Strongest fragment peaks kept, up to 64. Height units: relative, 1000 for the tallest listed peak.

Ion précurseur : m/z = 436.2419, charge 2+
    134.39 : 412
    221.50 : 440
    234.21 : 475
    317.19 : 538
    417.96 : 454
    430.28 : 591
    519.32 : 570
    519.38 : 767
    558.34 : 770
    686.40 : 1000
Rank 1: GQQQIAAR [almost certain, 99%]
PTMs: none
Theoretical neutral mass: 870.4672 Da
Cleavages seen: 4 of 7
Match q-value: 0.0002
From protein: Latent-transforming growth factor beta-binding protein 2 (Ltbp2, O08999)
Order not fixed by the main ion series: G1-Q2, A6-R8
Assigned peaks: 317.19 y3; 430.28 y4; 558.34 y5; 686.40 y6

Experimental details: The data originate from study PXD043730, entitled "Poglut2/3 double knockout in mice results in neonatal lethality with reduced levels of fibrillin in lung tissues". The sample analysed here came from Mus musculus. Peptides were generated by digestion with trypsin. Spectra were acquired by HCD fragmentation; the instrument was Q Exactive.